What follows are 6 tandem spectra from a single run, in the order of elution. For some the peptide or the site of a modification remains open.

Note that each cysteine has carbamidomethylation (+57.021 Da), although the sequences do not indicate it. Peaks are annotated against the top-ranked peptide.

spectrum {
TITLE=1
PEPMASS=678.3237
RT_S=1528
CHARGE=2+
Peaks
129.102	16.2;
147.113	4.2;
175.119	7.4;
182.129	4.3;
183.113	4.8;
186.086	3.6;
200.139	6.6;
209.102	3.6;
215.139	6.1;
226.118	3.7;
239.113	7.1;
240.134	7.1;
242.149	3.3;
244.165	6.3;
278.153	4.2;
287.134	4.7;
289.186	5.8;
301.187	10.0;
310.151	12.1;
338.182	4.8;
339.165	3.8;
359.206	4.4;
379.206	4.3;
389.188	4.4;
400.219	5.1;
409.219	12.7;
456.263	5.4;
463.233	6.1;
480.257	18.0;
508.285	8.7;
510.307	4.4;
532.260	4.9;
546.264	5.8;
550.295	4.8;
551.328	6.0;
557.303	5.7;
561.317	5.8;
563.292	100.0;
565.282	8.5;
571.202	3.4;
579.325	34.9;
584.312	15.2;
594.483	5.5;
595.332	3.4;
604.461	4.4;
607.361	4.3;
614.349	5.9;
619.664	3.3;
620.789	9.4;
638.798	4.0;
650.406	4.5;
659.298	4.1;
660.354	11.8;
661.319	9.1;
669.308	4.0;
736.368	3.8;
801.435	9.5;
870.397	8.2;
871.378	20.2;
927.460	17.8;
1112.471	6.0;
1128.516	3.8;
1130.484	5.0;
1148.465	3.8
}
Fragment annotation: y(1) +K = 147.113, y(2) +P = 244.165, y(3) +G = 301.187, y(6) +DQN[Deamidated] = 659.298, y(8) +PD = 871.378, y(10) +EK = 1128.516, y(1)-H2O = 129.102, b(3)-H2O = 339.165, a(2) = 200.139
Possible sequences:
1) QVEKPDDQN[Deamidated]GPK - moderate, 70%
2) QVEKPDDQ[Deamidated]NGPK - very weak, 5%
3) another sequence or form - very weak, 25%

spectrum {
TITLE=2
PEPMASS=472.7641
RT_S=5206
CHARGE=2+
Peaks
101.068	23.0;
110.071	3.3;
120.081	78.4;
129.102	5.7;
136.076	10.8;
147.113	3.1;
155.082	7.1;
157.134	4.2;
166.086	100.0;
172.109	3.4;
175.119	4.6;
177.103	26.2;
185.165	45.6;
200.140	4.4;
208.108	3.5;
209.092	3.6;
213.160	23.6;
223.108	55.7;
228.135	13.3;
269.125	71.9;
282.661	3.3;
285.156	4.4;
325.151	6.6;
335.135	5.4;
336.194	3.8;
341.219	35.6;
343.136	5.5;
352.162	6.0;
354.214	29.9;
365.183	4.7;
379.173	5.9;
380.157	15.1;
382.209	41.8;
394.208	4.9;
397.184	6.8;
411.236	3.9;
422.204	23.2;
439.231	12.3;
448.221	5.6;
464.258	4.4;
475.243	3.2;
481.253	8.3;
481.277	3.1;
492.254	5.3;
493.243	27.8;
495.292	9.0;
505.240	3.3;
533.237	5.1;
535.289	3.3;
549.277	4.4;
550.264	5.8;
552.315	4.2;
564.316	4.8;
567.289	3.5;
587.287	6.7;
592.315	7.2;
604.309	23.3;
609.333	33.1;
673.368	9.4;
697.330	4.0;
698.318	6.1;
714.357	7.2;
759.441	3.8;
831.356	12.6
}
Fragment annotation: y(1) +F = 166.086, y(2) +G = 223.108, y(3) +L = 336.194, y(6) +PGN = 604.309, b(2) +IV = 213.160, b(3) +Q = 341.219, b(5) +PG = 495.292, b(6) +N = 609.333, y(6)-NH3 = 587.287, b(6)-NH3 = 592.315, a(2) = 185.165, PG internal = 155.082, VQ-CO internal = 200.140, VQ internal = 228.135, PGN internal = 269.125, GNL internal = 285.156, VQPG internal = 382.209, QPGN internal = 397.184, PGNLG internal = 439.231, F immonium = 120.081
Possible sequences:
1) IVQPGNLGF - very strong, 99%

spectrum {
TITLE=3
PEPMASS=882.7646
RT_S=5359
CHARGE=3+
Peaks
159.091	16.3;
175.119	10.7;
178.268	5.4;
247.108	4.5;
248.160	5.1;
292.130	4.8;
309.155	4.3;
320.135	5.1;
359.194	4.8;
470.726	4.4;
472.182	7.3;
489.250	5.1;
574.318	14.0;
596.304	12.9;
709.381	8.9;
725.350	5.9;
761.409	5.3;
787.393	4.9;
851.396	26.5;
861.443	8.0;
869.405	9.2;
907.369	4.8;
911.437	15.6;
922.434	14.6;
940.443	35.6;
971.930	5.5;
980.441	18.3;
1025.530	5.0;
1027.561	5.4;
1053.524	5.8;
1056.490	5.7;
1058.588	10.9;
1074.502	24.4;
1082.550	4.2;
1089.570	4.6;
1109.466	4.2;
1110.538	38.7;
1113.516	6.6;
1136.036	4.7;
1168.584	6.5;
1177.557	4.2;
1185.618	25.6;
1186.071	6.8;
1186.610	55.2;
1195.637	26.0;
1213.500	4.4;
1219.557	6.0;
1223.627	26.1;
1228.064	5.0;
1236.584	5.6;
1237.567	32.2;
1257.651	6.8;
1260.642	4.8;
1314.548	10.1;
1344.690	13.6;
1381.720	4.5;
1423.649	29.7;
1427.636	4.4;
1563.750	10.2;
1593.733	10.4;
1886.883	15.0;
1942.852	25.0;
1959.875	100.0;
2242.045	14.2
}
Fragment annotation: y(2) +TK = 248.160, y(5) +PTQ = 574.318, y(8) +SD[Cation:Na]I = 911.437, y(9) +Y = 1074.502, y(10) +Y = 1237.567, y(11) +W = 1423.649, y(13) +GL = 1593.733, b(6) = 596.304, b(7) +E = 725.350, b(9) +GS = 869.405, b(10) +A = 940.443, b(10)++ = 470.726, b(11) +L = 1053.524, b(12) +G = 1110.538, b(13) +L = 1223.627, b(18) = 1959.875, b(18)++ = 980.441, b(21)++ +IPT = 1136.036, y(3)-NH3 = 359.194, y(9)-H2O = 1056.490, y(10)-H2O = 1219.557, y(23)-H2O++ = 1236.584, b(9)-H2O = 851.396, b(10)-H2O = 922.434, b(18)-NH3 = 1942.852, b(18)-NH3++ = 971.930, a(11) = 1025.530, a(12) = 1082.550, a(13) = 1195.637, W immonium = 159.091
Possible sequences:
1) RPEAAAEGSALGLWYYSDIPTQTK with a sodium ion in place of a proton (+21.982 Da) (unlocalised) - strong, 90%

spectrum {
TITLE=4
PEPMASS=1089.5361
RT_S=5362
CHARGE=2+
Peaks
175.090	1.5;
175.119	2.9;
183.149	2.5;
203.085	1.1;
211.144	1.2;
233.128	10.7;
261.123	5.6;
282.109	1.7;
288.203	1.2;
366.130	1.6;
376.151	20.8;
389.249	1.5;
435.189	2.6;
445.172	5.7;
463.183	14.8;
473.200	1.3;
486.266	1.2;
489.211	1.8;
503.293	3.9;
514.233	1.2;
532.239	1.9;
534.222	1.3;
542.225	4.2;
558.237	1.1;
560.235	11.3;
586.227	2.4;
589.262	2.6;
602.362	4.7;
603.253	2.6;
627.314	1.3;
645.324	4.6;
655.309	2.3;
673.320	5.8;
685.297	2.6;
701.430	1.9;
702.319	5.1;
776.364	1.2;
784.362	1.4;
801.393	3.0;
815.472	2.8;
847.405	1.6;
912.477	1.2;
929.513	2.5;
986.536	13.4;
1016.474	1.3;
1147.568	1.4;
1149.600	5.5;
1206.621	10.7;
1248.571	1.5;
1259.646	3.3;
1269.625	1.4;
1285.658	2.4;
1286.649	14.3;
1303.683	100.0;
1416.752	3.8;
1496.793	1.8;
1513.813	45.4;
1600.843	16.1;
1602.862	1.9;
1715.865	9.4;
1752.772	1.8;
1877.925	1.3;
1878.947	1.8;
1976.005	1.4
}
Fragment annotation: y(1) +R = 175.119, y(2) +L = 288.203, y(3) +T = 389.249, y(4) +N = 503.293, y(5) +V = 602.362, y(6) +V = 701.430, y(7) +N = 815.472, y(8) +N = 929.513, y(9) +G = 986.536, y(10) +Y = 1149.600, y(11) +G = 1206.621, y(12) +P = 1303.683, y(13) +I = 1416.752, y(14) +P = 1513.813, y(15) +S = 1600.843, y(16) +D = 1715.865, y(17) +Y = 1878.947, b(2) +AM = 203.085, y(4)-NH3 = 486.266, y(12)-H2O = 1285.658, y(12)-NH3 = 1286.649, y(14)-NH3 = 1496.793, a(2) = 175.090, PI-CO internal = 183.149, PI internal = 211.144, PY-CO internal = 233.128, PY internal = 261.123, YDS internal = 366.130, PYD internal = 376.151, PYDS internal = 463.183, PGYGN internal = 489.211, PYDSP internal = 560.235, PGYGNN internal = 603.253, PYDSPI internal = 673.320
Possible sequences:
1) AMPYDSPIPGYGNNVVNTLR - very strong, 99%

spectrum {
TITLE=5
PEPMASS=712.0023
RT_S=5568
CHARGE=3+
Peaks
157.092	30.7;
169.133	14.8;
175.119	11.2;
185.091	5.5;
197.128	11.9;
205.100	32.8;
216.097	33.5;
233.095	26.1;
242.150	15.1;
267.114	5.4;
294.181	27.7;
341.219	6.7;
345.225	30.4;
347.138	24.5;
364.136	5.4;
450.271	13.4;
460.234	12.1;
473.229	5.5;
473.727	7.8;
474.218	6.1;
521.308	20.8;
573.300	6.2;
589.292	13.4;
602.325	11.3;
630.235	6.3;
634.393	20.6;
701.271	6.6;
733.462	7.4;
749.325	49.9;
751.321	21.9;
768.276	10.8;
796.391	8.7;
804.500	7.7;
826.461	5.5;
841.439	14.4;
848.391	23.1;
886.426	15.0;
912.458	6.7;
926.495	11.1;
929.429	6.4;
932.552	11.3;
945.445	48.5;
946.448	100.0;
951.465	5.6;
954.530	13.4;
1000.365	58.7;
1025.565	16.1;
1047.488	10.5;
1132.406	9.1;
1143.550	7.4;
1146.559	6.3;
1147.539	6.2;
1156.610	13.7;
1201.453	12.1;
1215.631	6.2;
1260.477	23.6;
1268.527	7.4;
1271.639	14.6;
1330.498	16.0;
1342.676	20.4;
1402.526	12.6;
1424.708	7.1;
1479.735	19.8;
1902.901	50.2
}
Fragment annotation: y(2) +FK = 294.181, y(3)++ +V = 197.128, y(4) +G = 450.271, y(5) +A = 521.308, y(6) +I = 634.393, y(7) +V = 733.462, y(8) +A = 804.500, y(10) +GA = 932.552, y(13) +D[Cation:Na]MA = 1271.639, y(14) +A = 1342.676, y(15) +H = 1479.735, b(2) +TM = 233.095, b(3) +M = 364.136, b(8) = 1000.365, b(11)++ +MAG = 630.235, b(12) +A = 1330.498, b(13)++ +A = 701.271, a(2) = 205.100, AAV internal = 242.150, VIAG internal = 341.219
Possible sequences:
1) TMMYQHADMAGAAVIAGVFK with a sodium ion in place of a proton (+21.982 Da); the site is not settled - strong, 90%

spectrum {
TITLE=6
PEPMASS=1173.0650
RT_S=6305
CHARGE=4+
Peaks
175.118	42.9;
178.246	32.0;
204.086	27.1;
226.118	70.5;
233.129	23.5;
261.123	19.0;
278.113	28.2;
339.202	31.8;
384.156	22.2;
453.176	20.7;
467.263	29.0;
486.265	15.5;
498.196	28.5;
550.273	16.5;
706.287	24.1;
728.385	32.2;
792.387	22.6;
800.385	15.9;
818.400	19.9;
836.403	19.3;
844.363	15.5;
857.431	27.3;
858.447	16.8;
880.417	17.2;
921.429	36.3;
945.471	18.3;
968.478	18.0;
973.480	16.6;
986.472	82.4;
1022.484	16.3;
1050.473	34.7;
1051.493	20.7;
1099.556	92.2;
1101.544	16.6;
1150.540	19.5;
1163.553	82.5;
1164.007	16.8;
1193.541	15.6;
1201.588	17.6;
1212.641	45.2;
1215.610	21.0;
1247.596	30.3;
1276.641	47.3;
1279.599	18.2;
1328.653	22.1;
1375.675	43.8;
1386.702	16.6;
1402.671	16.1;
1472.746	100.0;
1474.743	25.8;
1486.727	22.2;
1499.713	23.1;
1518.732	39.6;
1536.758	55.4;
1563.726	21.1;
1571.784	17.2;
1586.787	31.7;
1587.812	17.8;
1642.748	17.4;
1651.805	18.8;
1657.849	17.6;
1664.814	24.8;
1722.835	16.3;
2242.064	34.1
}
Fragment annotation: y(1) +R = 175.118, y(4) +M[Oxidation]LD = 550.273, y(6) +LE = 792.387, y(7) +E = 921.429, y(8) +E = 1050.473, y(9) +L = 1163.553, y(10) +L = 1276.641, y(12) +PY = 1536.758, y(13) +N[Deamidated] = 1651.805, y(14) +A = 1722.835, y(25)++ = 1518.732, b(3) +YGY = 384.156, b(4) +N = 498.196, b(7) +PQL = 836.403, b(28)+++ = 1051.493, y(4)-CH4SO = 486.265, y(7)-CH4SO = 857.431, y(8)-CH4SO = 986.472, y(9)-CH4SO = 1099.556, y(10)-CH4SO = 1212.641, y(25)-CH4SO++ = 1486.727, b(6)-NH3 = 706.287, PQL internal = 339.202, PQLQ internal = 467.263
Possible sequences:
1) YGYNPQLQFANGEAVPARPHNYHINNAN[Deamidated]PYLLEELEM[Oxidation]LDR as its M+1 isotope - weak, 45%
2) YGYNPQLQFANGEAVPARPHN[Deamidated]YHINNANPYLLEELEM[Oxidation]LDR as its M+1 isotope - very weak, 15%
3) YGYNPQLQFANGEAVPARPHNYHINN[Deamidated]ANPYLLEELEM[Oxidation]LDR as its M+1 isotope - very weak, 15%
4) YGYNPQLQFANGEAVPARPHNYHIN[Deamidated]NANPYLLEELEM[Oxidation]LDR as its M+1 isotope - very weak, 15%
5) another sequence or form - very weak, 10%

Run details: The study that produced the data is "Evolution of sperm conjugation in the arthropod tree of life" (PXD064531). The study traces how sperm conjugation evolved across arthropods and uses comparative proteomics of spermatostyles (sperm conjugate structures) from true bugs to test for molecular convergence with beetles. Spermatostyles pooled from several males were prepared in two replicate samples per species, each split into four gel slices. Sample conditions: organism: Cuerna striata; material: spermatostyles (pooled from several males); extract: SDS-PAGE gel slice, in-gel tryptic digest; fraction: gel slice 2. Enzyme used for proteolysis: trypsin. Spectra were acquired on Orbitrap Fusion Lumos.